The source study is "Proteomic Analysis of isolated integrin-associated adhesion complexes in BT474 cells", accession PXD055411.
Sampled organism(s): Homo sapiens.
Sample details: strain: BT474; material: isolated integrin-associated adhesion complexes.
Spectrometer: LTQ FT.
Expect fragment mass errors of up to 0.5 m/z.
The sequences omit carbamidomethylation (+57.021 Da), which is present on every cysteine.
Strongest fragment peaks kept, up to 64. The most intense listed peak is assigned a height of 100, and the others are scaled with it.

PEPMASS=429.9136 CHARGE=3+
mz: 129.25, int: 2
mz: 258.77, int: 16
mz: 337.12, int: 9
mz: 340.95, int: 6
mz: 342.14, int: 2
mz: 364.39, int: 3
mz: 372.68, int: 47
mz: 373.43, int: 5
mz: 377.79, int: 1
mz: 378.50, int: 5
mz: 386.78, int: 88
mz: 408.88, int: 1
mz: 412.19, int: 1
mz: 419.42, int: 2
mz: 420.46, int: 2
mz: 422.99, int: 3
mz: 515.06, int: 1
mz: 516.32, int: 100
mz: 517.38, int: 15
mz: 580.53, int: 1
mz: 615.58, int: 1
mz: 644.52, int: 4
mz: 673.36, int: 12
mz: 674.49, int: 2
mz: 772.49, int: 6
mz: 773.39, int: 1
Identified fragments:
516.32 y4
258.77 y4^2
673.36 b6
337.12 b6^2
772.49 b7
386.78 b7^2
517.38 y4 M+1
674.49 b6 M+1
773.39 b7 M+1
Assignment: K(+15.99)LAVNMVPFPR
Certainty: 0.99
Other possibilities: nothing close
Mods: oxidation on K1
Molecular formula: C59H98N16O14S
Monoisotopic mass: 1286.7169 Da
Precursor error: +1.6 ppm
Intensity explained: 73%